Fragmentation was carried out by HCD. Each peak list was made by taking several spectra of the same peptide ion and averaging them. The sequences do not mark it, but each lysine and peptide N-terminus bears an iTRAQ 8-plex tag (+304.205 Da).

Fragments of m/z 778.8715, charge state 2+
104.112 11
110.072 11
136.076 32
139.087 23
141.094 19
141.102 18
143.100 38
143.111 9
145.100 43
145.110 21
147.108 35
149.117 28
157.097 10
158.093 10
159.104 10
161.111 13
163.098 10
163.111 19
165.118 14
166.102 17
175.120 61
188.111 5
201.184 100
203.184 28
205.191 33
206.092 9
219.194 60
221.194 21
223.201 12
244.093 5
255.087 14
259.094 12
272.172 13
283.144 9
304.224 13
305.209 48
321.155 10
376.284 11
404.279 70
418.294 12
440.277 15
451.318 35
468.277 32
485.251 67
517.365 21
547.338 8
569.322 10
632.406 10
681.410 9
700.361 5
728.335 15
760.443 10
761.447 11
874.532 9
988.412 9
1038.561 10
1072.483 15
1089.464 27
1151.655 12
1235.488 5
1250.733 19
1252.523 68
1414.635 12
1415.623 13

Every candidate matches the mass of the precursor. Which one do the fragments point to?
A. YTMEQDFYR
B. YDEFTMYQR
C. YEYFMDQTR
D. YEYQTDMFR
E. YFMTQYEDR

The answer is A, YTMEQDFYR. Counting the matched b and y ions gives 9 for A, 3 for B, 3 for C, 3 for D and 3 for E.

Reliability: 0.99
Peak annotations:
175.120,y1
485.251,y3
728.335,y5
988.412,y7
1089.464,y8
468.277,b1
569.322,b2
700.361,b3
1072.483,b6
158.093,y1-NH3
321.155,y2-NH3
440.277,a1
136.076,Imm-Y
305.209,cleaved tag